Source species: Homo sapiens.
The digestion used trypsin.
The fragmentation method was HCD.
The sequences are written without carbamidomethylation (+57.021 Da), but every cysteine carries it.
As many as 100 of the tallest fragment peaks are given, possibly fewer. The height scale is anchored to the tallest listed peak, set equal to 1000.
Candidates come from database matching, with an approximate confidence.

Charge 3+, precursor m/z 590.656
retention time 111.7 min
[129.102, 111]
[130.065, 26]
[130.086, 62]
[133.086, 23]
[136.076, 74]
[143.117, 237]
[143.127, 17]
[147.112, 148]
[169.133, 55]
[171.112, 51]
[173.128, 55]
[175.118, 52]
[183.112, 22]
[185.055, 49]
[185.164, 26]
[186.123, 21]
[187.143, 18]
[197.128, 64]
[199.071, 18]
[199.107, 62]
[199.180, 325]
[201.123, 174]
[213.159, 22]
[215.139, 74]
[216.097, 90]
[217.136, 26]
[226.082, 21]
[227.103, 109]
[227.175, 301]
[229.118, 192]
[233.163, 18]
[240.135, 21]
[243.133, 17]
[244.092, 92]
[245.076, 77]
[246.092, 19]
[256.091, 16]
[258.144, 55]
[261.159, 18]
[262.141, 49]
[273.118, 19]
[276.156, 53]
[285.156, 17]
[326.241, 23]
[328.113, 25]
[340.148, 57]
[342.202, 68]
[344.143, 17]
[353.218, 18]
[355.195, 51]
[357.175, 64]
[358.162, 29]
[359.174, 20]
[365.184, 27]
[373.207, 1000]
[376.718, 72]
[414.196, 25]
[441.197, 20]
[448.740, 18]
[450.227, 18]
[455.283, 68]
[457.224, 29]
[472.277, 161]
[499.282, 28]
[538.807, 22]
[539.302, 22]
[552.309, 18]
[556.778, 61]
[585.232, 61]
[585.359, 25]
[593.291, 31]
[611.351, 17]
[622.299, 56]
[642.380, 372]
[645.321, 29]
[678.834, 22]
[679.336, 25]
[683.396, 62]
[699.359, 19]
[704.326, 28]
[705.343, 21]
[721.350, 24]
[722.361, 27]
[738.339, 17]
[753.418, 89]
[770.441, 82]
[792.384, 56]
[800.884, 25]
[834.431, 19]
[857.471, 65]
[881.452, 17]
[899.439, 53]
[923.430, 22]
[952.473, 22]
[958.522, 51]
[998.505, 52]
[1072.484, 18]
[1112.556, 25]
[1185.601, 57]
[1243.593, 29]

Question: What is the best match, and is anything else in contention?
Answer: ILVELDETSQGLVPEK
How sure: 0.99

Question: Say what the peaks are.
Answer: y3 373.207; y6 642.380; a2 199.180; b2 227.175; GL-CO internal 143.117; VE internal 229.118; VE-CO internal 201.123; y4 472.277; y1 147.112; y1-H2O 129.102; PE internal 227.103; SQ internal 216.097; y7-NH3 753.418; y7 770.441; DE internal 245.076; EL-CO internal 215.139; y7-H2O 2+ 376.718; b4 455.283; LVE internal 342.202; y8 857.471; VP internal 197.128; PE-CO internal 199.107; b6 683.396; y1-NH3 130.086; ELD-H2O internal 340.148; b11 1185.601; y2-H2O 258.144; VP-CO internal 169.133; y2 276.156; y3-H2O 355.195; GL internal 171.112; y9 958.522; y11-NH3 2+ 593.291; ELD internal 358.162; LV-CO internal 185.164; y5 585.359; b3 326.241; LV internal 213.159; SQG internal 273.118; EL internal 243.133

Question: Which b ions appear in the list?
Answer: b2, b3, b4, b6 and b11.

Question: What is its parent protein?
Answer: Disks large-associated protein 5 (DLGAP5, Q15398), residues 59 to 74.